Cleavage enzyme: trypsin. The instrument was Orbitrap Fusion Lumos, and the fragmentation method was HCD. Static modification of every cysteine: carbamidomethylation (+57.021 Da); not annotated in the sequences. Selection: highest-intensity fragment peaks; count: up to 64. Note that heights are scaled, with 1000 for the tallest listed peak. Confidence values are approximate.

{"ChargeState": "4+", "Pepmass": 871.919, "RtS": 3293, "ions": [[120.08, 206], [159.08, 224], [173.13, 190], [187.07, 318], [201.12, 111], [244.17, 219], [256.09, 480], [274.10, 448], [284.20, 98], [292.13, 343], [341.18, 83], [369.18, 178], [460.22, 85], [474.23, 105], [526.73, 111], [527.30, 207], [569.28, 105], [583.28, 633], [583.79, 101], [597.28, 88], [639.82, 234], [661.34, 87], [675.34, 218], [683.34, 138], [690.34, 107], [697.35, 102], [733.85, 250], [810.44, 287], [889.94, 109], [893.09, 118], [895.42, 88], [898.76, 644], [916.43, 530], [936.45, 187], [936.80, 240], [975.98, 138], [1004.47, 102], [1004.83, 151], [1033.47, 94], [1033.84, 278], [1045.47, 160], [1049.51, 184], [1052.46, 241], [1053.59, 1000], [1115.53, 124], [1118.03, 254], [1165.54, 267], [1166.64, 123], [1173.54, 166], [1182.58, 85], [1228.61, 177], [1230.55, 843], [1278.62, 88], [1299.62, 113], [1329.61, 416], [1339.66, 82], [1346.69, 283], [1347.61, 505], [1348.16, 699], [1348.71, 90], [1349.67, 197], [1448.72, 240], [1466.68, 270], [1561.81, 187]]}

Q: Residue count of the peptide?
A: Its length is 31 residues.

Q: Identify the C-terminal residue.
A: Arginine (R)

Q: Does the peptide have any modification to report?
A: Negative.

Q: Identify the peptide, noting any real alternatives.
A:
- DASLSGFLPSFQHFATQAIHVGQEPEQWNSR - 99%

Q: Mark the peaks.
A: 690.34 y5 | 916.43 y7 | 1045.47 y8 | 1173.54 y9 | 1230.55 y10 | 1329.61 y11 | 1466.68 y12 | 733.85 y12^2+ | 889.94 y15^2+ | 975.98 y17^2+ | 1049.51 y18^2+ | 1118.03 y19^2+ | 898.76 y23^3+ | 936.45 y24^3+ | 1004.47 y26^3+ | 187.07 b2 | 274.10 b3 | 256.09 b3-18 | 369.18 b4-18 | 159.08 a2 | 173.13 int(SL-28) | 201.12 int(SL) | 292.13 int(SGF) | 460.22 int(PSFQ) | 597.28 int(PSFQH) | 120.08 immonium F

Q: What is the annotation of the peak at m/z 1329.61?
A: The peak at m/z 1329.61 is y11: the last 11 residues (VGQEPEQWNSR), charge 1+.